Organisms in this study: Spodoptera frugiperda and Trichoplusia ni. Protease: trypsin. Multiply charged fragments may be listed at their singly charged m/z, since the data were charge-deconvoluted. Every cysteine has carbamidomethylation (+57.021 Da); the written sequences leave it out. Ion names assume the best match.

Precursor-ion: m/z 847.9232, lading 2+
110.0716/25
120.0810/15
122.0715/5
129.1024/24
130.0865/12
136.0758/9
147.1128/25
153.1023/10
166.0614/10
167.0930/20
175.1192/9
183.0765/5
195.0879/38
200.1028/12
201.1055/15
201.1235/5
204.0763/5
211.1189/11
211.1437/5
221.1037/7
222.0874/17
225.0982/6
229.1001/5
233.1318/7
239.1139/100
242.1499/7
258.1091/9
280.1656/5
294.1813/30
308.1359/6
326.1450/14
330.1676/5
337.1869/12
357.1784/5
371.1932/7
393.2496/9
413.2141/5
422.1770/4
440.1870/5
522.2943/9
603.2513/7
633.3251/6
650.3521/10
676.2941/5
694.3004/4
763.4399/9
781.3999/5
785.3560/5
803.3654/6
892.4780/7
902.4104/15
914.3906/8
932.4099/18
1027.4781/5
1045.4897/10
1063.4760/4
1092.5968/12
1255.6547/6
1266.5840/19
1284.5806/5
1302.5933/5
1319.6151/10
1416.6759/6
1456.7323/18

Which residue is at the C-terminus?
Residue: lysine (K).

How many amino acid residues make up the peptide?
The peptide is 14 residues long.

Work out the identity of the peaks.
{"110.0716": "imm(H)", "120.0810": "imm(F)", "129.1024": "y1-H2O", "130.0865": "y1-NH3", "136.0758": "imm(Y)", "147.1128": "y1", "201.1235": "int. SL", "211.1189": "a2", "221.1037": "b2-H2O", "225.0982": "int. HS", "239.1139": "b2", "242.1499": "int. IQ", "258.1091": "int. QE", "294.1813": "y2", "308.1359": "b3-H2O", "326.1450": "b3", "330.1676": "int. SLE", "357.1784": "int. QEV", "371.1932": "int. EIQ", "393.2496": "y3", "422.1770": "b4-H2O", "440.1870": "b4", "522.2943": "y4", "603.2513": "b5", "633.3251": "y5-NH3", "650.3521": "y5", "763.4399": "y6", "785.3560": "b7-H2O", "803.3654": "b7", "892.4780": "y7", "914.3906": "b8-H2O", "932.4099": "b8", "1027.4781": "b9-H2O", "1045.4897": "b9", "1092.5968": "y9", "1255.6547": "y10", "1284.5806": "b11-H2O", "1302.5933": "b11", "1456.7323": "y12"}

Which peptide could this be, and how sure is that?
THSNYSLEIQEVFK (99%)